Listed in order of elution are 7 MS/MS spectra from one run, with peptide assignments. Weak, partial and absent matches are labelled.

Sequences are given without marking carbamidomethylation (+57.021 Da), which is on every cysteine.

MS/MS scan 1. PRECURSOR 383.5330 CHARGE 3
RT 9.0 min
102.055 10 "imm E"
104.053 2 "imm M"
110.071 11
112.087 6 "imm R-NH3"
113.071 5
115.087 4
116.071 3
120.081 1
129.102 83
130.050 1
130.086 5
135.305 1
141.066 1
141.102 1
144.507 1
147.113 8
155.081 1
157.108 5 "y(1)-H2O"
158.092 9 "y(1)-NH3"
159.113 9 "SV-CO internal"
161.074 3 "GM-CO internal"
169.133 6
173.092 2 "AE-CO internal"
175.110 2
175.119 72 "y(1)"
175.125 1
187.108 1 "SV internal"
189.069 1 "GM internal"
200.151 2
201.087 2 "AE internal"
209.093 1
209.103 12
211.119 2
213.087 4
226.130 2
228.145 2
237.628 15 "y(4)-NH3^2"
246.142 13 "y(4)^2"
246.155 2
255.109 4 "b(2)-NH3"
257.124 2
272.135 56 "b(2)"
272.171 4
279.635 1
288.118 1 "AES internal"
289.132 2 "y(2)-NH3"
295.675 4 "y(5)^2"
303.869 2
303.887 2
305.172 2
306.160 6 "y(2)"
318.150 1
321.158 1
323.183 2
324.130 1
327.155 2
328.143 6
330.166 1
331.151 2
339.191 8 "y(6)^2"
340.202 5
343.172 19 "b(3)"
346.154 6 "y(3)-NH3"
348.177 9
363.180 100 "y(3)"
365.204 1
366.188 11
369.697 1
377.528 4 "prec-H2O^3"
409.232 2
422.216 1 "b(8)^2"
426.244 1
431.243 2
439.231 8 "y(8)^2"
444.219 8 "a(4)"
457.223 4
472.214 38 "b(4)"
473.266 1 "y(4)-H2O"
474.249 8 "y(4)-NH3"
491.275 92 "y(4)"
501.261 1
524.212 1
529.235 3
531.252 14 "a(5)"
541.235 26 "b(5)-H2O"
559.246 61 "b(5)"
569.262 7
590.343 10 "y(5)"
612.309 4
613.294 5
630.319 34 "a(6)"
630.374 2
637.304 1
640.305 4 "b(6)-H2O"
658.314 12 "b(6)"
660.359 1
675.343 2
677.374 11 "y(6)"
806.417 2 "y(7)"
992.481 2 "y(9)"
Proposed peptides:
1. RN(deam)AESVKGMR (99%)
Chemical formula: C45H81N17O16S | Share of listed intensity explained: 73% | Precursor neutral mass: 1147.577 Da

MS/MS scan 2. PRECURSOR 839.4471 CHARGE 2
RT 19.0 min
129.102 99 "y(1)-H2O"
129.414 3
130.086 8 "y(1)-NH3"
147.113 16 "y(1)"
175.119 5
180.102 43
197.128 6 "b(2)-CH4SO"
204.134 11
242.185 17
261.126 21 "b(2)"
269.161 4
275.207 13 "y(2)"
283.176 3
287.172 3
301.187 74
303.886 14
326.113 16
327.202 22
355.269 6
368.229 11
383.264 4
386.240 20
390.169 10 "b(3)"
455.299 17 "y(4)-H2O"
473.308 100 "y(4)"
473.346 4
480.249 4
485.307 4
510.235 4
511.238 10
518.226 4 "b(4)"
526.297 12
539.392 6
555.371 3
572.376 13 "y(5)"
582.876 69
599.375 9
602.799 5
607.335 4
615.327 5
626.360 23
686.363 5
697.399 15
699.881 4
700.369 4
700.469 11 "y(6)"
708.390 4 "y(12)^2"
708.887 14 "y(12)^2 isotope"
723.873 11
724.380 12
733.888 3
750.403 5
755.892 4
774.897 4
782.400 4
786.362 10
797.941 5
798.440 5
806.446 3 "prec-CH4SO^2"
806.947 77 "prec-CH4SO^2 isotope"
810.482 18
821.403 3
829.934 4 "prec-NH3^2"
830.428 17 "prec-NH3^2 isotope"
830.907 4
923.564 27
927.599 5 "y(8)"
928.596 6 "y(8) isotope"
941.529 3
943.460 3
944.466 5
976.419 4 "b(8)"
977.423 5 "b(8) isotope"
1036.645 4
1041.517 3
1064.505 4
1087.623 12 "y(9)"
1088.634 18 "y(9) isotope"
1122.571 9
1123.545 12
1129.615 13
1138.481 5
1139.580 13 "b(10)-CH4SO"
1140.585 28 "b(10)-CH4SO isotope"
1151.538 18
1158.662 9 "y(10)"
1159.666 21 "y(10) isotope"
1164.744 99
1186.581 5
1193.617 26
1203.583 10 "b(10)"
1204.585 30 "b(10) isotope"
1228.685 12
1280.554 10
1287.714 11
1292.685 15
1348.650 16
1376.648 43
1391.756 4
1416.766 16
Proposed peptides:
1. LM(ox)EQACNIKVPTKK isolated at M+2 (95%)
Chemical formula: C71H126N20O22S2 | Share of listed intensity explained: 40% | Protein: Rab GTPase-activating protein 1-like (RABGAP1L, Q5R372) | Residues: 772-785 | Precursor neutral mass: 1676.880 Da (M+2 peak)

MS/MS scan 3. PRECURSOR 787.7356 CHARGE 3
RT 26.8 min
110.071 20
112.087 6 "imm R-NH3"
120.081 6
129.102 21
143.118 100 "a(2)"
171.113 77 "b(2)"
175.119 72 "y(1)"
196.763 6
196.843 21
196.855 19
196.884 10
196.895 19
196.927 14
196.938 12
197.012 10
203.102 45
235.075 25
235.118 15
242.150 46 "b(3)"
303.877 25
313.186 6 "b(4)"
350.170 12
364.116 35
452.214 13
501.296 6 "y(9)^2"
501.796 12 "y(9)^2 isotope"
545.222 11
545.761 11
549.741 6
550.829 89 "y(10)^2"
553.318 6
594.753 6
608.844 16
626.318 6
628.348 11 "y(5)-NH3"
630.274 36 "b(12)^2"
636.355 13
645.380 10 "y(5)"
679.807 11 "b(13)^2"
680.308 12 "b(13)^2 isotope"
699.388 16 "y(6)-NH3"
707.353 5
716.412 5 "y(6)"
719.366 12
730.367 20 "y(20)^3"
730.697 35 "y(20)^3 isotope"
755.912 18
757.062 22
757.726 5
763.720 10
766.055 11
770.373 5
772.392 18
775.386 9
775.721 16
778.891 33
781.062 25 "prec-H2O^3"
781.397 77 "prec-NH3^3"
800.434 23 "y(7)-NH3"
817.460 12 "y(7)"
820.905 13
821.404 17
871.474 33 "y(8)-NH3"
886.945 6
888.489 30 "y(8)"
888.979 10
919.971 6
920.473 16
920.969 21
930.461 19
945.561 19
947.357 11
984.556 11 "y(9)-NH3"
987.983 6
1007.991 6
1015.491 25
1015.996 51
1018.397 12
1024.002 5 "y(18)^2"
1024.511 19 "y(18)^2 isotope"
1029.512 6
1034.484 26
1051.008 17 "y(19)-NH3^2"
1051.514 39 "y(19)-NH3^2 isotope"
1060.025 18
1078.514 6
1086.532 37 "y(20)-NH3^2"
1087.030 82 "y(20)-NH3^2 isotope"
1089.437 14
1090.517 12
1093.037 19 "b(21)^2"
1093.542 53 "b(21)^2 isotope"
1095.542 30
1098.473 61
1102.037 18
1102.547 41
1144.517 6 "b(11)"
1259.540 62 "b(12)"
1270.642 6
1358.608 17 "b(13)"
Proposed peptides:
1. AVAAGNSCRQEDVIATANLSRR isolated at M+2 (99%)
Chemical formula: C94H163N35O34S | Share of listed intensity explained: 52% | Protein: Talin-1 (TLN1, Q9Y490) | Residues: 2189-2210 | Precursor neutral mass: 2360.185 Da (M+2 peak)

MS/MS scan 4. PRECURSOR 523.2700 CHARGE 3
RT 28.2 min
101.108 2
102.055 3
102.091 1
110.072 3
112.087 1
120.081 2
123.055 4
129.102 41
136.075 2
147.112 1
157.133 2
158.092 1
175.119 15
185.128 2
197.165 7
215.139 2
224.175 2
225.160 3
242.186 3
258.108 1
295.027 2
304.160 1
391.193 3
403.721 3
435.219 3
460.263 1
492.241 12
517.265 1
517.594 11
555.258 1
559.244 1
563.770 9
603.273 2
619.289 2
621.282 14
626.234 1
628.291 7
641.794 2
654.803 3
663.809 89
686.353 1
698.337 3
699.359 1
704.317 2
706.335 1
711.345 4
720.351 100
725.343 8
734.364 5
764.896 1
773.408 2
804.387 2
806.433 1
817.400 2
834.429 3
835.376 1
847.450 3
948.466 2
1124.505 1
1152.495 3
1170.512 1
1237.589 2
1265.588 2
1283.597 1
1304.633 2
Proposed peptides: no peptide assigned
Precursor neutral mass: 1566.788 Da

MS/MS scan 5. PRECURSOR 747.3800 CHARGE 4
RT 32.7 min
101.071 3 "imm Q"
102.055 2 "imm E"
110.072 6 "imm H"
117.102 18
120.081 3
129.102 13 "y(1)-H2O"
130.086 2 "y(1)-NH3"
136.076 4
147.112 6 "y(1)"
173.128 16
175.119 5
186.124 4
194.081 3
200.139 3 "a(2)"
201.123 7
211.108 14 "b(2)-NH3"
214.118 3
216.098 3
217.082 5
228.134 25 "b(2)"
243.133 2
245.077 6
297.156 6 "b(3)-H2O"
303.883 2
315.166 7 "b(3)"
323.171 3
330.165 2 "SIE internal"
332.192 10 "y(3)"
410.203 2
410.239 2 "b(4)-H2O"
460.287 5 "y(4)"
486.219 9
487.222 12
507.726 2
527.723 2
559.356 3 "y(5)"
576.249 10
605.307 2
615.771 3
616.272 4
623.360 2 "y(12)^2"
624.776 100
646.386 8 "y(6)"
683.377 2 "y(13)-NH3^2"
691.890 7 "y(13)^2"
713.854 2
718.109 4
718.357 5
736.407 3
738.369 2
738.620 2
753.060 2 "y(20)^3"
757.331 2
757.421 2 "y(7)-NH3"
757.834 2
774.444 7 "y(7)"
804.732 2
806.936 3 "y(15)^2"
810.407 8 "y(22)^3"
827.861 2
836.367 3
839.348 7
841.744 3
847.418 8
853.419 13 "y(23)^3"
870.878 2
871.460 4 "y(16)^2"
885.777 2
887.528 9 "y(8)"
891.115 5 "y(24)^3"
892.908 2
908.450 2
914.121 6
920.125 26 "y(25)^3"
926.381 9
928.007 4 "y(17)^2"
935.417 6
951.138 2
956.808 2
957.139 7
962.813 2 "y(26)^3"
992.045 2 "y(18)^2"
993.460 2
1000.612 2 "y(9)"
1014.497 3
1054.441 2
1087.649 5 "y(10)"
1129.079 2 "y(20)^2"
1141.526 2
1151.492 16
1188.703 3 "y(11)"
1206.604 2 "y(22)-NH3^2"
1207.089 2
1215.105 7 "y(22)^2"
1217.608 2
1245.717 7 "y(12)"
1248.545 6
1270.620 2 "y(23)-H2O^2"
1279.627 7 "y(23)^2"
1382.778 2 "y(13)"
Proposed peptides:
1. VQSIEGDNCKIETEHGTSILQSVKGQK isolated at M+1 (99%)
Chemical formula: C124H209N37O46S | Share of listed intensity explained: 42% | Protein: Protein FAM185A (FAM185A, Q8N0U4) | Residues: 164-190 | Precursor neutral mass: 2985.491 Da (M+1 peak)

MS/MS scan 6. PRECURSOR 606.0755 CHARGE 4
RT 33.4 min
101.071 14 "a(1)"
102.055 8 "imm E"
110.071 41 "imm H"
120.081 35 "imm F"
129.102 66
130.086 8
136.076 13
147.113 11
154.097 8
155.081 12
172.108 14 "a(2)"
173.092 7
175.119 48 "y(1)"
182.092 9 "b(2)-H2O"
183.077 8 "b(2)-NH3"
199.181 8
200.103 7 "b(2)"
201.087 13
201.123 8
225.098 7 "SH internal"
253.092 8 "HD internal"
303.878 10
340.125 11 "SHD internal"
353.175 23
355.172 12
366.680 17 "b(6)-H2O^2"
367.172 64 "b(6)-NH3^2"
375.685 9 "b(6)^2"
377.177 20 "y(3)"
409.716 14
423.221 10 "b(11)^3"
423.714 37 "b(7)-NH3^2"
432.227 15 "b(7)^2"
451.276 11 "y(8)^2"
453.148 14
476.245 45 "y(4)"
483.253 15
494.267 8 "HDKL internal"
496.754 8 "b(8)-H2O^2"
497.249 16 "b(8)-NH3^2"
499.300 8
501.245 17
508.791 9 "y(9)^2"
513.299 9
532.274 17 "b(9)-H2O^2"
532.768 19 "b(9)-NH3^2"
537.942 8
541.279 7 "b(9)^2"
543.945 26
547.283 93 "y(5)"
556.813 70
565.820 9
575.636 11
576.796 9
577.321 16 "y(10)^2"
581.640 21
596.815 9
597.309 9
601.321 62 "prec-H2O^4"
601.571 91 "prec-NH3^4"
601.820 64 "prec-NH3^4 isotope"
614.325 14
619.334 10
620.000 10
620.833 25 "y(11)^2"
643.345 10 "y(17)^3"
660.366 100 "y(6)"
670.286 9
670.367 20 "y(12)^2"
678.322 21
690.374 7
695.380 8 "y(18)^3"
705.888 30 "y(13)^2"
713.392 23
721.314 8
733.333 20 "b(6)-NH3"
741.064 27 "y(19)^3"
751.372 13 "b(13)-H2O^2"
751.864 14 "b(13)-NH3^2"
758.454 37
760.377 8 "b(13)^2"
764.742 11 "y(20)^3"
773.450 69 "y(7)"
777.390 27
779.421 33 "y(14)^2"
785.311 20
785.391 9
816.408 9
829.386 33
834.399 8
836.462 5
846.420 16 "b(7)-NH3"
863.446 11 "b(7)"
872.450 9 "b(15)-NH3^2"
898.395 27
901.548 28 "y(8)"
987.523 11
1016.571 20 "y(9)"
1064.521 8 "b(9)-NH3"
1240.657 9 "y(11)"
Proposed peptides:
1. QAHREQLFAVSHDKLLAVSDR isolated at M+1 (99%)
Chemical formula: C105H170N34O32 | Share of listed intensity explained: 65% | Protein: Presequence protease, mitochondrial (PITRM1, Q5JRX3) | Residues: 987-1007 | Precursor neutral mass: 2420.273 Da (M+1 peak)

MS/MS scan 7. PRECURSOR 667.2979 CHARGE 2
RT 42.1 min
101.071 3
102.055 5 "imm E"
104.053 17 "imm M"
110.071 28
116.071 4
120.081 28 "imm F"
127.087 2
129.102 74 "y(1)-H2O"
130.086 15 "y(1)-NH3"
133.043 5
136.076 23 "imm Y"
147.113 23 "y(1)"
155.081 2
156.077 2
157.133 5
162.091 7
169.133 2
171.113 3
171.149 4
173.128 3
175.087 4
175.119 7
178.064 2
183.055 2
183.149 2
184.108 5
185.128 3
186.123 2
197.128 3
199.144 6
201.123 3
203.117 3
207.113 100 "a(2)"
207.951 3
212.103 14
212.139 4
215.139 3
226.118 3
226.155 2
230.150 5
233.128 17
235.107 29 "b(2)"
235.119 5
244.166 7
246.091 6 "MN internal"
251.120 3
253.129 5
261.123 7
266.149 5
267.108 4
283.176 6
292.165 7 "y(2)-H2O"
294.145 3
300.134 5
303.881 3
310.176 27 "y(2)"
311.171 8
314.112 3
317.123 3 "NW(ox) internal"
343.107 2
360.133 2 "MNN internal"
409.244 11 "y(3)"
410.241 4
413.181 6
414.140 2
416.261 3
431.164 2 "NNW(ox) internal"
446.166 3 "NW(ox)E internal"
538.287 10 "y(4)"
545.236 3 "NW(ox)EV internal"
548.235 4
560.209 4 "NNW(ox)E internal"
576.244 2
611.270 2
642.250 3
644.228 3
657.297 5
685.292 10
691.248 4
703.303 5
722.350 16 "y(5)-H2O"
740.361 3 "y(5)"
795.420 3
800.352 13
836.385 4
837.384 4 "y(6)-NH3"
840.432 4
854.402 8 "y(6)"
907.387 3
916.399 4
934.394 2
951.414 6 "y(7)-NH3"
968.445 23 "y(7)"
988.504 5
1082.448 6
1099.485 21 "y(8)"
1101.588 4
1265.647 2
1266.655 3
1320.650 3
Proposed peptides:
1. SFMNNW(ox)EVYK (90%)
Chemical formula: C61H84N14O18S | Share of listed intensity explained: 59% | Protein: ATP-dependent 6-phosphofructokinase, muscle type (PFKM, P08237) | Residues: 377-386 | Precursor neutral mass: 1332.581 Da

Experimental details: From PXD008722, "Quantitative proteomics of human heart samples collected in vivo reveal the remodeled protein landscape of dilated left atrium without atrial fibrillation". The sample comes from Homo sapiens. Sample conditions: material: right atrium biopsy; clinical group: mitral valve regurgitation; fraction: 1. The digest was prepared with trypsin. These are HCD spectra acquired on Q Exactive.